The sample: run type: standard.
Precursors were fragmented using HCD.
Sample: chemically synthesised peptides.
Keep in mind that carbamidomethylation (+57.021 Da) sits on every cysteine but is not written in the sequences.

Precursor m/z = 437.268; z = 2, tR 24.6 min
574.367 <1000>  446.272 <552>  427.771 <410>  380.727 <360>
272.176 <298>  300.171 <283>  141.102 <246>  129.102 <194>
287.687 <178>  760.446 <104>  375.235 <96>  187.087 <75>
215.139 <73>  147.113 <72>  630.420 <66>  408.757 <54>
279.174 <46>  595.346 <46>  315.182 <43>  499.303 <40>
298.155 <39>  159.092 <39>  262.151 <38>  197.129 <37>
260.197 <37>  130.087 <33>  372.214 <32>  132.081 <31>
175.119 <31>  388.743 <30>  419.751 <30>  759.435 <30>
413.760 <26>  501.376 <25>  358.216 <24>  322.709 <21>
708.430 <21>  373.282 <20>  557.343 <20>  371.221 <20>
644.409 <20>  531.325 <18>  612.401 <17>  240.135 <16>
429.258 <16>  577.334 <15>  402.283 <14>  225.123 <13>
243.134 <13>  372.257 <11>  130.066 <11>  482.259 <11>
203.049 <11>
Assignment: LWKAISR
How sure: 0.99
Also possible: -
Modifications: none
Chemical formula: C41H68N12O9
Theoretical neutral mass: 872.5232 Da
Cleavages seen: 6 of 6
Residues the ladder does not order: none
Ions assigned: 574.367: y5+; 446.272: y4+; 380.727: y6++; 272.176: a2+; 300.171: b2+; 287.687: y5++; 760.446: y6+; 375.235: y3+; 279.174: y5-NH3++; 315.182: internal WK; 499.303: b4+; 159.092: imm(W); 262.151: y2+; 372.214: y6-NH3++; 175.119: y1+; 557.343: y5-NH3+